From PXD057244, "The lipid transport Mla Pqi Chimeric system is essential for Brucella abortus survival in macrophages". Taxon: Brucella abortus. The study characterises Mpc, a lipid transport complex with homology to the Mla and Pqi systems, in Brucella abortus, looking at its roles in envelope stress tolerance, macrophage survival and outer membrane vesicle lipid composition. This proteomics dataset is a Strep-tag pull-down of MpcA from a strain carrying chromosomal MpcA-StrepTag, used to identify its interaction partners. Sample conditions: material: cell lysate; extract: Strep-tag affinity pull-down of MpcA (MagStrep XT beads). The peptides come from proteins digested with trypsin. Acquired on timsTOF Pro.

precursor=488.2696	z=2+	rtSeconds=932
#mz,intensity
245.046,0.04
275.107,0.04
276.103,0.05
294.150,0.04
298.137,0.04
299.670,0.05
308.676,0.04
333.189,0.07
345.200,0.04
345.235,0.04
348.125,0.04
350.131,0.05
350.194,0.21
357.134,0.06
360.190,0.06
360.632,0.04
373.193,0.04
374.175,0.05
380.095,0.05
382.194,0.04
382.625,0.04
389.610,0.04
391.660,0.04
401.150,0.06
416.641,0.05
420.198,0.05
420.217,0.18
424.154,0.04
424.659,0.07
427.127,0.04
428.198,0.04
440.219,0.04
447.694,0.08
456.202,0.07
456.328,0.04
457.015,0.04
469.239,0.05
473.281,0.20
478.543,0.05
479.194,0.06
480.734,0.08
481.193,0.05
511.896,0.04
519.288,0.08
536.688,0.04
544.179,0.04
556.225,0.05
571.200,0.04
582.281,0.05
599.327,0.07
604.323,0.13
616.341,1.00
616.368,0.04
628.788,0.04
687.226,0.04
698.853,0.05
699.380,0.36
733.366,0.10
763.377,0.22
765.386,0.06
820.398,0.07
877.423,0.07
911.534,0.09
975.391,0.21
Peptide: LVM[+15.9949]PVSGTR - 0.99
Backbone bonds with an ion: 5 of 8; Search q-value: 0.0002
Identified fragments:
- y(3) +GTR, 333.189
- y(4) +S, 420.217
- y(5) +V, 519.288
- y(6) +P, 616.341
- y(6)^2+, 308.676
- y(7) +M[+15.9949], 763.377
- y(7)^2+, 382.194
- b(3) +LVM[+15.9949], 360.190
- y(6)-H2O^2+, 299.670
- y(7)-CH4SO, 699.380
- y(7)-CH4SO^2+, 350.194
- y(7)-H2O^2+, 373.193